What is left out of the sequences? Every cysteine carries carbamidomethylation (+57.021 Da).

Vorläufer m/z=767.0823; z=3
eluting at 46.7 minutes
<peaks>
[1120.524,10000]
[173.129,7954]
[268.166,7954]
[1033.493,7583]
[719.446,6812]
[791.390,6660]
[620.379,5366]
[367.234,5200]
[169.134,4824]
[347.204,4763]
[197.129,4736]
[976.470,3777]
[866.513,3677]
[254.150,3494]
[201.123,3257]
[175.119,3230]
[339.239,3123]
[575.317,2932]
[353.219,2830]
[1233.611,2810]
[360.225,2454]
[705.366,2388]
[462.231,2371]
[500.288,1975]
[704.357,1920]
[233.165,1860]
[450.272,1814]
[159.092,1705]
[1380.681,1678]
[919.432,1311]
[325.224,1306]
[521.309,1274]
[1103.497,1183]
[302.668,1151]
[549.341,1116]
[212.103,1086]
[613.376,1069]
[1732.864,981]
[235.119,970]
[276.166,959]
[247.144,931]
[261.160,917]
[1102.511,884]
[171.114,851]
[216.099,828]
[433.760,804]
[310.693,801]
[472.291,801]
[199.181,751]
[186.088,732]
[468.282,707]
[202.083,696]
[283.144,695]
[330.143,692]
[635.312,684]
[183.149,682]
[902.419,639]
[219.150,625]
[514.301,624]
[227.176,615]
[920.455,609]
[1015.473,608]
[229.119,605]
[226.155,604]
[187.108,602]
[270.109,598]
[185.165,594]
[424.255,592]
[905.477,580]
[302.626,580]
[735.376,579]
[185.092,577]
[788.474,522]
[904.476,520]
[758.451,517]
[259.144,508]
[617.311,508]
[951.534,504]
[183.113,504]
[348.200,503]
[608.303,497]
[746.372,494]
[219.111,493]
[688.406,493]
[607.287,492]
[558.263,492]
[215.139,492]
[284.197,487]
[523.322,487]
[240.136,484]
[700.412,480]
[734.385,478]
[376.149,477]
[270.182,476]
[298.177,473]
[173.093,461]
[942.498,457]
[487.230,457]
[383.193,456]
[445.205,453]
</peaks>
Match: TVPVAVPGVVFLSGGQSELDATR
P(correct): 0.99
Alternatives: none
Formula: C102H167N27O33
Theoretical neutral mass: 2298.2220 Da
Error: +1.4 ppm
Matched intensity: 68%
Backbone bonds with an ion: 15 of 22
Observed mass: 2298.225 Da
Assignments: 169.134 = VP-CO internal; 171.114 = VA internal; 173.093 = AT internal; 173.129 = a2; 175.119 = y1; 183.113 = b2-H2O; 186.088 = GQ internal; 197.129 = VP internal; 201.123 = b2; 202.083 = SGG internal; 216.099 = QS internal; 219.150 = VF-CO internal; 229.119 = LD internal; 233.165 = FL-CO internal; 247.144 = VF internal; 254.150 = VPG internal; 261.160 = FL internal; 268.166 = PVA internal; 270.182 = a3; 276.166 = y2; 298.177 = b3; 330.143 = SGGQ internal; 347.204 = y3; 353.219 = VPGV internal; 360.225 = VFL internal; 367.234 = VPVA internal; 445.205 = y4-NH3; 450.272 = b5-H2O; 462.231 = y4; 468.282 = b5; 500.288 = PGVVF internal; 521.309 = PVAVPG internal; 549.341 = b6-H2O; 575.317 = y5; 608.303 = y12-H2O++; 617.311 = y12++; 704.357 = y6; 791.390 = y7; 902.419 = y8-NH3; 976.470 = y9; 1015.473 = y10-H2O; 1033.493 = y10; 1102.511 = y11-H2O; 1103.497 = y11-NH3; 1120.524 = y11; 1233.611 = y12; 1380.681 = y13

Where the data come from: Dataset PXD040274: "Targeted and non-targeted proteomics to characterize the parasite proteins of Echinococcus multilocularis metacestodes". Origin (species): Echinococcus multilocularis. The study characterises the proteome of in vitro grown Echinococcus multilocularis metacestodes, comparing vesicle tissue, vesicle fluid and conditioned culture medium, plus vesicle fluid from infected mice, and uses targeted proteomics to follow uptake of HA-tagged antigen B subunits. Proteolysis was carried out with trypsin. Spectra were acquired by HCD fragmentation.